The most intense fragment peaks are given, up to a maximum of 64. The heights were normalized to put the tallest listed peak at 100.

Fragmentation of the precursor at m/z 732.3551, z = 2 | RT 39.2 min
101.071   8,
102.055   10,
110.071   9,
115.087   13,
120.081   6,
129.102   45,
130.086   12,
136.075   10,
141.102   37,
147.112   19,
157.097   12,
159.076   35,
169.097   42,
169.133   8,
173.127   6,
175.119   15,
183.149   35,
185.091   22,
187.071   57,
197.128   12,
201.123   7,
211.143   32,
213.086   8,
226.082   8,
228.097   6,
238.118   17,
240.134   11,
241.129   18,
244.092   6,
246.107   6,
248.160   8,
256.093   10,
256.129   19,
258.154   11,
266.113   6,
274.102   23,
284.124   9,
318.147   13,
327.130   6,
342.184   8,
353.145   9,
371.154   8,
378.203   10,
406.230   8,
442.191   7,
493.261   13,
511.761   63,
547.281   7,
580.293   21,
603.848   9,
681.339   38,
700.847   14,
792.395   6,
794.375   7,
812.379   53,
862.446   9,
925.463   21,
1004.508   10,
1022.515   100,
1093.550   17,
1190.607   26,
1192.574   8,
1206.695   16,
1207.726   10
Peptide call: DASPAPLMTSSGTTK [99%]
Share of listed intensity explained: 75%
Order not shown by the fragments: D1-A2, G12-T13
Annotation:
| m/z | ion |
|---|---|
| 129.102 | y1-H2O |
| 130.086 | y1-NH3 |
| 141.102 | int. PA-CO |
| 147.112 | y1 |
| 157.097 | int. SP-CO |
| 159.076 | a2 |
| 169.097 | int. PA |
| 183.149 | int. PL-CO |
| 185.091 | int. SP |
| 187.071 | b2 |
| 211.143 | int. PL |
| 238.118 | int. ASP-H2O |
| 246.107 | a3 |
| 248.160 | y2 |
| 256.093 | b3-H2O |
| 256.129 | int. ASP |
| 274.102 | b3 |
| 342.184 | int. PLM |
| 353.145 | b4-H2O |
| 371.154 | b4 |
| 406.230 | y4 |
| 442.191 | b5 |
| 493.261 | y5 |
| 511.761 | y10++ |
| 547.281 | y11++ |
| 580.293 | y6 |
| 681.339 | y7 |
| 794.375 | y8-H2O |
| 812.379 | y8 |
| 925.463 | y9 |
| 1004.508 | y10-H2O |
| 1022.515 | y10 |
| 1093.550 | y11 |
| 1190.607 | y12 |

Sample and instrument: The biological material was derived from Drosophila melanogaster. The sample was digested using trypsin. Data were collected with HCD fragmentation on Q Exactive.